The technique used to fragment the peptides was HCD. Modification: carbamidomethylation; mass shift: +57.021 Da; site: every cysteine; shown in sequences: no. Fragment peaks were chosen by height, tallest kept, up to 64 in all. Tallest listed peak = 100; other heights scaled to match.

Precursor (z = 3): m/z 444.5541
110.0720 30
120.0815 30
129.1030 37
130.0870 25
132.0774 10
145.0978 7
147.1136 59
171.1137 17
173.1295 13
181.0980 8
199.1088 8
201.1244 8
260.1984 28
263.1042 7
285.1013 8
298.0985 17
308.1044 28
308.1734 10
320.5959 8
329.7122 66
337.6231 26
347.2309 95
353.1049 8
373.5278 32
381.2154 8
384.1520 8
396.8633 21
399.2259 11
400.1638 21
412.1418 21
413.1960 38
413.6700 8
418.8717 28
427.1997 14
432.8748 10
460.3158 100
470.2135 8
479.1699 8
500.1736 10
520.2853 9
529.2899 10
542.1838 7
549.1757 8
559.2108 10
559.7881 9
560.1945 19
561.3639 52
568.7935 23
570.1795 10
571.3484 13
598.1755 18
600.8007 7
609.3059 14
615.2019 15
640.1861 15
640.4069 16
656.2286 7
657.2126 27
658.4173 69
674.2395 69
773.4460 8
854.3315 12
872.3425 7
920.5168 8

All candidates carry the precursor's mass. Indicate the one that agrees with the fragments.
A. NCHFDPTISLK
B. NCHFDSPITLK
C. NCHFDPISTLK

Best fit: A
Count the b and y ions that match: 16 for A, 12 for B and 13 for C.

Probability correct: 99%
Ion assignments:
m/z 110.07: Imm-H
m/z 120.08: Imm-F
m/z 129.10: y1-H2O
m/z 130.09: y1-NH3
m/z 147.11: y1
m/z 171.11: internal-PT-CO
m/z 173.13: internal-IS-CO
m/z 181.10: internal-PT-H2O
m/z 199.11: internal-PT
m/z 201.12: internal-IS
m/z 260.20: y2
m/z 263.10: internal-FD
m/z 298.10: internal-CH
m/z 329.71: y6++
m/z 337.62: b5++
m/z 347.23: y3
m/z 399.23: internal-PTIS
m/z 400.16: internal-HFD
m/z 412.14: b3
m/z 460.32: y4
m/z 520.29: y9-H2O++
m/z 529.29: y9++
m/z 542.18: b4-NH3
m/z 559.21: b4
m/z 560.19: internal-CHFD
m/z 561.36: y5
m/z 609.31: y10++
m/z 640.41: y6-H2O
m/z 656.23: b5-H2O
m/z 657.21: b5-NH3
m/z 658.42: y6
m/z 674.24: b5
m/z 773.45: y7
m/z 854.33: b7-H2O
m/z 872.34: b7
m/z 920.52: y8